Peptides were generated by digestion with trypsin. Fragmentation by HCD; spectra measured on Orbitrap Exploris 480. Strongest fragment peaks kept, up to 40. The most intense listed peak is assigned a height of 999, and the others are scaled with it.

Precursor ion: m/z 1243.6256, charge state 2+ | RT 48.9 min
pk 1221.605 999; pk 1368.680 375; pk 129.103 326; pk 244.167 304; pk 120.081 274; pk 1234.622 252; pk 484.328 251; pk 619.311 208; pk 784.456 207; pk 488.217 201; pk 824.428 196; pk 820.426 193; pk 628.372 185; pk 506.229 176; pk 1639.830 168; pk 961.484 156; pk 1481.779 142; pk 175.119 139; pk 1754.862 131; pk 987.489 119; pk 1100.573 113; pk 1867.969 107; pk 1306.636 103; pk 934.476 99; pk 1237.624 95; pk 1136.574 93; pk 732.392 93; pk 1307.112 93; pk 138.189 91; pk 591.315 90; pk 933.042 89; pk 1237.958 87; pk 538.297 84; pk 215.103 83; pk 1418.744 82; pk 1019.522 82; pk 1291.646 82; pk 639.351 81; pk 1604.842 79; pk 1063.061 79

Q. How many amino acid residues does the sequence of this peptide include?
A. 22 residues.

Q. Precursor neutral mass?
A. 2485.237 Da, obtained as 2 × (m/z − 1.00728).

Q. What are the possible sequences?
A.
1. DVFSGILDGTLFPYHNATLYSR (99%)

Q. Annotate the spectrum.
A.
- imm(F), 120.08
- y(1), 175.12
- b(2), 215.10
- b(5)-H2O, 488.22
- b(5), 506.23
- y(4), 538.30
- a(6), 591.32
- b(6), 619.31
- y(5), 639.35
- b(7), 732.39
- y(14)(2+), 820.43
- y(7), 824.43
- y(16)(2+), 934.48
- y(8), 961.48
- b(10)-H2O, 987.49
- y(18)(2+), 1019.52
- b(11)-H2O, 1100.57
- y(20)(2+), 1136.57
- y(10), 1221.61
- precursor-H2O(2+), 1234.62
- y(11), 1368.68
- y(12), 1481.78
- y(14), 1639.83
- y(15), 1754.86
- y(16), 1867.97